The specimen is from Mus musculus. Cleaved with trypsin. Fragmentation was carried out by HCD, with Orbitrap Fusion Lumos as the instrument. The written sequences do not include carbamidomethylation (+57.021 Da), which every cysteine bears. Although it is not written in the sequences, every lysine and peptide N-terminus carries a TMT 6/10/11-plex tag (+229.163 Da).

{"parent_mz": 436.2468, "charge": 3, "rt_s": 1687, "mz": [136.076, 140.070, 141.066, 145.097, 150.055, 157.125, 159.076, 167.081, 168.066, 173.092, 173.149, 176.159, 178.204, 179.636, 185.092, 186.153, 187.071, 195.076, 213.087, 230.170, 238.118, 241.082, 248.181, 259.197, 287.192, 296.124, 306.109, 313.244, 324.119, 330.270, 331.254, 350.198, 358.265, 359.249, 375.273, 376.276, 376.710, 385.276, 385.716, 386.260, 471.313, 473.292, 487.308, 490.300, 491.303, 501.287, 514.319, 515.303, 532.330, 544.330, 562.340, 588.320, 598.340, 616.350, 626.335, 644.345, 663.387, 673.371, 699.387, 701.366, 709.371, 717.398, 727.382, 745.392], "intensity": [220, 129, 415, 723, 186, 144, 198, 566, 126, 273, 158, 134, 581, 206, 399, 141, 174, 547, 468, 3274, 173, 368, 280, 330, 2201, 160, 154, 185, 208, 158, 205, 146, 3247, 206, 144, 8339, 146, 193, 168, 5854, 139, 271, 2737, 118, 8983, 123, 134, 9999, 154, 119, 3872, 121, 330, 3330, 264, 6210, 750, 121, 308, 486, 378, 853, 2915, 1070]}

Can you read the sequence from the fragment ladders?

The uncharged mass of the precursor at m/z 436.2468 (3+) is 1305.719 Da.

y ladder from the C-terminus, baseline water + proton = 19.018:
y1 376.276: +357.258 = K(+229.16)
y2 491.303: +115.027 = D
y3 562.340: +71.037 = A
y4 663.387: +101.047 = T
Delta (MH+ - last y): 643.34 = a stretch that the mass alone does not identify

b-ion ladder, read starting at the N-terminus, from a single proton (1.007):
b1 287.192: +286.185 = G with the terminal +229.16
b2 386.260: +99.068 = V
b3 515.303: +129.043 = E
b4 644.345: +129.042 = E
b5 745.392: +101.047 = T
Gap between the last b ion and the whole peptide (MH+, less water): 543.32 = a gap that fits K(+229.16) + W (order open)

Match: GVEETADK, calculated mass 1305.718 Da.

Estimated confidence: firm, 99%
Annotation: 515.30 -> b3 | 491.30 -> y2 | 376.28 -> y1 | 644.35 -> b4 | 386.26 -> b2 | 562.34 -> y3 | 616.35 -> a4 | 230.17 -> intact tag | 358.27 -> a2 | 727.38 -> b5-H2O | 487.31 -> a3 | 287.19 -> b1 | 745.39 -> b5 | 717.40 -> a5 | 663.39 -> y4 | 145.10 -> int(TA-CO) | 259.20 -> a1 | 173.09 -> int(TA) | 473.29 -> y2-H2O | 626.34 -> b4-H2O | 359.25 -> y1-NH3 | 159.08 -> int(AD-CO) | 187.07 -> int(AD) | 544.33 -> y3-H2O